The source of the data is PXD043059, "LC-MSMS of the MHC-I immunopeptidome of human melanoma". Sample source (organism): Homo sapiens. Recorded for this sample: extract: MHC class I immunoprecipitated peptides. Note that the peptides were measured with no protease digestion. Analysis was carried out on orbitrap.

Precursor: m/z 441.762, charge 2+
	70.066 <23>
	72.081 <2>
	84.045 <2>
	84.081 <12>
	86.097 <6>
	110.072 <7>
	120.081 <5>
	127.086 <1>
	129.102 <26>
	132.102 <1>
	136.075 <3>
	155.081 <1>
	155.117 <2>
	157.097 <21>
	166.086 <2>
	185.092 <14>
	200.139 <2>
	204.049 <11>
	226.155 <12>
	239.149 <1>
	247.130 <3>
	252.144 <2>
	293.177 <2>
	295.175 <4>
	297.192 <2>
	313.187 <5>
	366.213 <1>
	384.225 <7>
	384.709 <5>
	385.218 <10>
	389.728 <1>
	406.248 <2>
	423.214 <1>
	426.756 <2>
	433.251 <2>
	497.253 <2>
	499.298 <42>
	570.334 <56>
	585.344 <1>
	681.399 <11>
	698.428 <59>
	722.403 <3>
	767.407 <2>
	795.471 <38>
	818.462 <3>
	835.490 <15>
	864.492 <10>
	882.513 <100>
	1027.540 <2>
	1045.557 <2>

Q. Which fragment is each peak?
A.
  132.102 y1+ +L
  499.298 y5+
  570.334 y6+ +A
  698.428 y7+ +K
  185.092 b2+ +SP
  313.187 b3+ +K
  384.225 b4+ +A
  385.218 y4-NH3+
  681.399 y7-NH3+
  389.728 y8-NH3++
  295.175 b3-H2O+
  366.213 b4-H2O+
  157.097 a2+
  433.251 p-NH3++
  882.513 p+
  200.139 internal KA
  226.155 internal PK
  297.192 internal PKA
  70.066 imm(P)
  84.081 imm(K-NH3)
  86.097 imm(L/I)

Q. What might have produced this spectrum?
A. SPKAPRGGL (prob. 99%)

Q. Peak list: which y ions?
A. y1, y5, y6 and y7.

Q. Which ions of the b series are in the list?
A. b2, b3 and b4.

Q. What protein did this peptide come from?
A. GON-4-like protein (GON4L, Q3T8J9), residues 2107 to 2115.

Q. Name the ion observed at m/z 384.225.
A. mz=384.225; ion=b4+; description=the first 4 residues (SPKA), charge 1+